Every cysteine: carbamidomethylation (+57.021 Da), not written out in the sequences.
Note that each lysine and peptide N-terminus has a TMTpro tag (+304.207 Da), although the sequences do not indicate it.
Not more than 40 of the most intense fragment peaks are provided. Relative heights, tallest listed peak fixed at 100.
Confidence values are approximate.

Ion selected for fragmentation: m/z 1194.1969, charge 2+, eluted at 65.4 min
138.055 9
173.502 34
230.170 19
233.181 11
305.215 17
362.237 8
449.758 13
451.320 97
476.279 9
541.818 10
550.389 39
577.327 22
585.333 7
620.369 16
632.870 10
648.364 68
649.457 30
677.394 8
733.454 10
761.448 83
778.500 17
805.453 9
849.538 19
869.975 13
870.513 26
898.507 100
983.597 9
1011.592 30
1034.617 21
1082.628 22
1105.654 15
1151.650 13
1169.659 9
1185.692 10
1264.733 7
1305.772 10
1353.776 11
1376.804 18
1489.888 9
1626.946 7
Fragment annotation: y1 +K (451.320), y2 +V (550.389), y3 +V (649.457), y4 +E (778.500), y5 +A (849.538), y7 +GQ (1034.617), y8 +A (1105.654), y10 +SL (1305.772), y11 +A (1376.804), y12 +I (1489.888), y13 +H (1626.946), y14²⁺ +L (870.513), b1 +G (362.237), b2 +N (476.279), b3 +T (577.327), b4 +A (648.364), b5 +L (761.448), b6 +H (898.507), b7 +I (1011.592), b8 +A (1082.628), b9 +S (1169.659), b9²⁺ (585.333), b11 +LA (1353.776), b11²⁺ (677.394), b14²⁺ +GQA (805.453), b15²⁺ +E (869.975), b9-H2O (1151.650), b10-H2O (1264.733), b10-H2O²⁺ (632.870), a4 (620.369), a5 (733.454), a7 (983.597), precursor-NH3²⁺ (1185.692), intact tag (305.215)
Proposed peptides:
- GNTALHIASLAGQAEVVK	0.99
Modifications: only the fixed ones
Formula: C93[13C]14H181N25[15N]4O31
Error: -1.5 ppm
Share of listed intensity explained: 89%
Measured neutral mass: 2386.379 Da

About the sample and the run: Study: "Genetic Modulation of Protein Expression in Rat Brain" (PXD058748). Biological source: Rattus norvegicus. Sample details: material: whole brain. The proteins were cleaved with trypsin. Acquisition details: instrument Orbitrap Fusion, fragmentation HCD.